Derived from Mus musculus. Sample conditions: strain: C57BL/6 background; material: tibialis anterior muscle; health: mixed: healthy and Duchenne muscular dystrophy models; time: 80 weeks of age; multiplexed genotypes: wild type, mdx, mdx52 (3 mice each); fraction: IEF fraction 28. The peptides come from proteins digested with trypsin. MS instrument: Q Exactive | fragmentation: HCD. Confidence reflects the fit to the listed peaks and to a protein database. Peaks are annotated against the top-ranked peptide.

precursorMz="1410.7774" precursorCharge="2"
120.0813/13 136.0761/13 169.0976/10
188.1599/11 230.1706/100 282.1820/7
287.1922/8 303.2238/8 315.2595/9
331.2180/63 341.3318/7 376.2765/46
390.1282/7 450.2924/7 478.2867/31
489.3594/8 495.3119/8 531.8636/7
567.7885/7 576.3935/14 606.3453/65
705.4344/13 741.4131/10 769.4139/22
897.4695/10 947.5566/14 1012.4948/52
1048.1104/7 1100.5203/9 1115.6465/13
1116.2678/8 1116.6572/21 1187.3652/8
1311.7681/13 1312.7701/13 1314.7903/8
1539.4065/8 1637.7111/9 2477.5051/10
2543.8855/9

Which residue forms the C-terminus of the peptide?
It is lysine (K).

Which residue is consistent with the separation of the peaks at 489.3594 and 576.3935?
Observed 87.0341, residue mass 87.0320, matched to serine (S).

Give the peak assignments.
376.2765: y1, 489.3594: y2, 576.3935: y3, 705.4344: y4, 947.5566: y6, 1115.6465: y8, 1311.7681: y10, 331.2180: b1, 478.2867: b2, 606.3453: b3, 769.4139: b4, 897.4695: b5, 1012.4948: b6, 303.2238: a1, 450.2924: a2, 741.4131: a4, 169.0976: int PA, 282.1820: int PAL, 120.0813: imm F, 136.0761: imm Y, 230.1706: cleaved tag, 1312.7701: y10 isotope

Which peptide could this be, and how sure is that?
#1 [+229.1629]-TFQYQDSLPSLPVPALEESLK[+229.1629]	secure

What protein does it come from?
Peroxisomal carnitine O-octanoyltransferase (Crot, Q9DC50), residues 13 to 33.

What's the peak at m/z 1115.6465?
m/z 1115.6465 is identified as y8, representing the last 8 residues (PALEESLK), charge 1+.